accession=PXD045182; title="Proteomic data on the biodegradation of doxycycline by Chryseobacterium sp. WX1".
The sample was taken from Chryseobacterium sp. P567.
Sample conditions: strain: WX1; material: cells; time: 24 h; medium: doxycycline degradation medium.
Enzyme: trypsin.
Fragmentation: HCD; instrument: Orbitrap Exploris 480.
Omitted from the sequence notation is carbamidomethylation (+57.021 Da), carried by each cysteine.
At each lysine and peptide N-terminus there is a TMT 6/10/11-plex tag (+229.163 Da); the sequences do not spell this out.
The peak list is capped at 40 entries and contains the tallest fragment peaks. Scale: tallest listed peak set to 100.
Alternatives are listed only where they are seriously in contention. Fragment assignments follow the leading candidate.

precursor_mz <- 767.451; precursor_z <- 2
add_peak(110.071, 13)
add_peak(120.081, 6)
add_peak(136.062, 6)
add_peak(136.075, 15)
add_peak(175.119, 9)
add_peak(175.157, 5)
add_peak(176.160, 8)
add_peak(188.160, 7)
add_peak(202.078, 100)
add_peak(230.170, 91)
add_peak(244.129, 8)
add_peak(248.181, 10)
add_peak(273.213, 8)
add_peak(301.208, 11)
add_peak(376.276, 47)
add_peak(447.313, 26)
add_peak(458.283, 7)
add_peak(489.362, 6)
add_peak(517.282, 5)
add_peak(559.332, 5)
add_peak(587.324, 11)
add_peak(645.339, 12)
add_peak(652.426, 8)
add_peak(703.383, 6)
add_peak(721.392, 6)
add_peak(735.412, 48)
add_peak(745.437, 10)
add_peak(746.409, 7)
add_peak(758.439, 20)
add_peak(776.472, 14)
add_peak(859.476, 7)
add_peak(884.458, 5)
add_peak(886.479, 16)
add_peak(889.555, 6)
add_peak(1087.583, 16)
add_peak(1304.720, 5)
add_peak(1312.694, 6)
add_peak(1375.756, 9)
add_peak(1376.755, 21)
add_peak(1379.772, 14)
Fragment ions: 376.276 = y1, 447.313 = y2, 776.472 = y5, 889.555 = y6, 301.208 = b1, 645.339 = b4, 859.476 = b6, 1087.583 = b8, 273.213 = a1, 230.170 = intact tag
Likeliest peptide: ATNELTLDAK
Probability: 0.99
Calculated mass: 1532.8816 Da | Matched intensity: 37% | Cleavages seen: 6 of 9 | Protein: Aminopeptidase N (EU348_04220, A0A411DJC4) | Residues: 72-81 | Observed mass: 1532.887 Da | Specificity: one end was not made by the enzyme